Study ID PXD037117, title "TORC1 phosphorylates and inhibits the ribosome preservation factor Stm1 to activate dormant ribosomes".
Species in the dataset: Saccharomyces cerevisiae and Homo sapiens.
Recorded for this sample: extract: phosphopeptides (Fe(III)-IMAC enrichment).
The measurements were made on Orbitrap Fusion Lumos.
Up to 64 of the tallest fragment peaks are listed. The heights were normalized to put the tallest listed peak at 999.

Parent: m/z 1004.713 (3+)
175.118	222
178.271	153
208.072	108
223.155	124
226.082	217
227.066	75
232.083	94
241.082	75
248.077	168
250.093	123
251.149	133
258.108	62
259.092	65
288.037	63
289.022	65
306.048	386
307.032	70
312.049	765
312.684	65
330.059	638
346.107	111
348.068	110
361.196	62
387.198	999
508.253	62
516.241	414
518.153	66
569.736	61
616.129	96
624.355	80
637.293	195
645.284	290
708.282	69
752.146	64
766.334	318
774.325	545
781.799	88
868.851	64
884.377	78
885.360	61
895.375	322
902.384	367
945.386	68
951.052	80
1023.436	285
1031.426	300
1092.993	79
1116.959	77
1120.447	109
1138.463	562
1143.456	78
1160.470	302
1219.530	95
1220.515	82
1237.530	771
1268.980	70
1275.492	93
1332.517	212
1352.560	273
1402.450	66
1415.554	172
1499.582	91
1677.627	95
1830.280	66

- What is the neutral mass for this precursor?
  Evaluating 3 × (m/z − 1.00728) gives 3011.117 Da.

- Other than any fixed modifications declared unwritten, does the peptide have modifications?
  Yes, the following: oxidation on M12 and phosphorylation on T13.

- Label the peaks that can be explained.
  {"175.12": "y_1 +R", "387.20": "y_3 +PD", "516.24": "y_4 +E", "645.28": "y_5 +E", "774.33": "y_6 +E", "902.38": "y_7 +Q", "1031.43": "y_8 +E", "1160.47": "y_9 +E", "1275.49": "y_10 +D", "1332.52": "y_11 +G", "251.15": "b_2 +HI", "508.25": "b_4 +QE", "637.29": "b_5 +E", "766.33": "b_6 +E", "895.38": "b_7 +E", "1023.44": "b_8 +Q", "1138.46": "b_9 +D", "569.74": "b_9^2+", "1237.53": "b_10 +V", "1352.56": "b_11 +D", "1499.58": "b_12 +M[Oxidation]", "884.38": "y_7-18", "885.36": "y_7-17", "1415.55": "y_12-98", "708.28": "y_12-98^2+", "781.80": "y_13-98^2+", "1677.63": "y_14-98", "361.20": "b_3-18", "1120.45": "b_9-18", "1219.53": "b_10-18", "1220.52": "b_10-17", "223.16": "a_2", "241.08": "int. EE-18", "258.11": "int. QE", "259.09": "int. EE"}

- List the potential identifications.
  HIQEEEEQDVDM[Oxidation]T[Phospho]GDEEQEEEPDR 99%